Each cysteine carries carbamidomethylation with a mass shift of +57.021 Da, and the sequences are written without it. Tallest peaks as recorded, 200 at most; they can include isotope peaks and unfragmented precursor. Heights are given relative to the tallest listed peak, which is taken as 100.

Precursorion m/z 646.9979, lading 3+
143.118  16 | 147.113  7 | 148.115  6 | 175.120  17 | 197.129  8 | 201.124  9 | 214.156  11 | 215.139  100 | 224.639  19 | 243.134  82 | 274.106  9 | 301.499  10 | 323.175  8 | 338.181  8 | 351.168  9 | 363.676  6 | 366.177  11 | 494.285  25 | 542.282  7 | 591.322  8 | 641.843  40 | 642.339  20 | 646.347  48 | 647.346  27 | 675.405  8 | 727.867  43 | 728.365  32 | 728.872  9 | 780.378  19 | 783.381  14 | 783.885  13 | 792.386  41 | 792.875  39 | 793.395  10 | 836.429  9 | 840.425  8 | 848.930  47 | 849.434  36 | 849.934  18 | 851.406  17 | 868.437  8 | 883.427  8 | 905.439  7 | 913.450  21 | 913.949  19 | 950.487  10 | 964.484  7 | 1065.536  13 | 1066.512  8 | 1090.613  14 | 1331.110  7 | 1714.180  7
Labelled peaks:
mz,ion
175.120,y1 +R
338.181,y2 +Y
494.285,y3 +R
868.437,y7
591.322,y10++ +VTL
641.843,y11++ +T
727.867,y13++ +GD
792.386,y14++ +E
848.930,y15++ +I
913.450,y16++ +E
243.134,b2 +IE
542.282,b5 +IEG
851.406,y7-NH3
964.484,y8-NH3
1065.536,y9-NH3
783.381,y14-H2O++
840.425,y15-NH3++
215.139,a2
201.124,int TV
274.106,int GDT
642.339,y11++ M+1
728.365,y13++ M+1
728.872,y13++ M+2
783.885,y14-H2O++ M+1
849.434,y15++ M+1
849.934,y15++ M+2
913.949,y16++ M+1
Candidate: IEIEGDTVTLASTDRYR (0.99)
Chemical formula: C82H135N23O31 | Monoisotopic mass: 1937.9694 Da | Matched intensity: 67% | Bond coverage: 11 of 16 | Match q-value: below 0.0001 | Residues the ladder does not order: V8-L10, A11-D14

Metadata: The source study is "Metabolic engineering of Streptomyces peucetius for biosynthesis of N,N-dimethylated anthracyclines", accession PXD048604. Species of origin: Streptomyces peucetius subsp. caesius. The digestion used trypsin. Run on Q Exactive HF, fragmented with HCD.